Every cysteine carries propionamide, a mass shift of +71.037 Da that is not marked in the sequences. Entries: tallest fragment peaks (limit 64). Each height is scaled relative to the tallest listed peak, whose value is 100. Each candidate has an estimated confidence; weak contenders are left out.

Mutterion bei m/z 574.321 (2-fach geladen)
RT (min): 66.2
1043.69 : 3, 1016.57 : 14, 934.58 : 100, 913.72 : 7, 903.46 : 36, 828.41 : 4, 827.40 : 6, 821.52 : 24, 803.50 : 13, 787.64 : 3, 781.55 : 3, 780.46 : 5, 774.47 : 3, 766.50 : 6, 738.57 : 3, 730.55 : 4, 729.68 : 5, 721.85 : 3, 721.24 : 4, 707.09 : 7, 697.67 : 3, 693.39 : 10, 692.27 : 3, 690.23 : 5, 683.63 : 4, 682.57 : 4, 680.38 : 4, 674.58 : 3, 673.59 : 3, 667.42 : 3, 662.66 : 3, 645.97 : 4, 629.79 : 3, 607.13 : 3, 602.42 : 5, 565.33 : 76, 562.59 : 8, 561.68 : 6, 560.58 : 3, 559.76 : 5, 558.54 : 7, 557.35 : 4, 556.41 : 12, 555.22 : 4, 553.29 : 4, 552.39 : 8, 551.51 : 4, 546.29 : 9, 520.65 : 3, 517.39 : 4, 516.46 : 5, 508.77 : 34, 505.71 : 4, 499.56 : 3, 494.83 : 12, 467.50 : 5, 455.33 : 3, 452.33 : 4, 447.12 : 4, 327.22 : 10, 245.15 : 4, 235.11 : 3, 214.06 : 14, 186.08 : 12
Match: NVIKFN(deam)GEIL
Est. probability: 95%
PTMs: deamidation on N6 | Monoisotopic mass: 1146.6285 Da | Bonds covered: 7 of 9 | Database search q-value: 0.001
Marked peaks: 245.15 [y(2)] | 546.29 [y(5)] | 693.39 [y(6)] | 821.52 [y(7)] | 934.58 [y(8)] | 214.06 [b(2)] | 327.22 [b(3)] | 455.33 [b(4)] | 602.42 [b(5)] | 774.47 [b(7)] | 903.46 [b(8)] | 1016.57 [b(9)] | 508.77 [b(9)^2] | 803.50 [y(7)-18] | 186.08 [a(2)] | 565.33 [precursor-18^2]

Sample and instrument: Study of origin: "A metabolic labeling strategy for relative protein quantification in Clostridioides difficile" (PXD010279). Material from Clostridioides difficile 630 was analysed. Sample conditions: strain: 630Δerm; material: cells; extract: cytosolic protein fraction; medium: brain heart infusion (BHI) complex medium; time: late exponential phase; internal standard: 15N-labelled cells grown on 15N-CDCM. enzyme=trypsin. MS2 spectra: CID, acquired on LTQ Orbitrap Velos. Fragment tolerance: 0.5 m/z.